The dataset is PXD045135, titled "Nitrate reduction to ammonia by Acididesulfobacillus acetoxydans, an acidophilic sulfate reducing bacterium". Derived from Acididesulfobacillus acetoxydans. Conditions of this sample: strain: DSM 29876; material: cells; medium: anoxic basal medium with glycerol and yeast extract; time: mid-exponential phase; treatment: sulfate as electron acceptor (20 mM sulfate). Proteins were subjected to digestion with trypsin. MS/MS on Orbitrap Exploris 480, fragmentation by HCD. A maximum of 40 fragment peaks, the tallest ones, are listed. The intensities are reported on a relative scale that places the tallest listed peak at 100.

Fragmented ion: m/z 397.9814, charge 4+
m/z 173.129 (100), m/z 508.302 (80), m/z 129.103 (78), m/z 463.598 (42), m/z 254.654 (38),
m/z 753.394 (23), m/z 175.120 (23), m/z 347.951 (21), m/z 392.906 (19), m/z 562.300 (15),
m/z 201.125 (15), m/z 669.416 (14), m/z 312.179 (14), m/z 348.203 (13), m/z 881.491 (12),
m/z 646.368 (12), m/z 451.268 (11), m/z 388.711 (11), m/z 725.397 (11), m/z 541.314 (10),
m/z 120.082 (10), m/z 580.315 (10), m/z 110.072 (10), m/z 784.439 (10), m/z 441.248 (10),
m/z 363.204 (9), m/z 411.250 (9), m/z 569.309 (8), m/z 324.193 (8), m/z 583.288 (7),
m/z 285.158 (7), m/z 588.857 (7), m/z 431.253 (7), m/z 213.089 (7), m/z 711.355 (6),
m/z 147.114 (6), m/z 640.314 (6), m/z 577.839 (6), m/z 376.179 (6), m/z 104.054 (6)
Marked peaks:
ion	m/z
y1 +R	175.120
y2 +H	312.179
y3 +V	411.250
y4 +P	508.302
y4^2	254.654
y10^2	588.857
y10^3	392.906
y11^2 +D	646.368
y11^3	431.253
y12^3 +P	463.598
y12^4	347.951
b2 +SL	201.125
b10^2	541.314
a2	173.129
int(PD)	213.089
int(PDVRD)	583.288
int(PDVRDG)	640.314
imm. H	110.072
y12^4 M+1	348.203
Leading candidate: SLPDVRDGLKPVHR (high)
Chemical formula: C69H117N23O20
Monoisotopic mass: 1587.8845 Da
Intensity explained: 61%
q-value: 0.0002
Organism: Acididesulfobacillus acetoxydans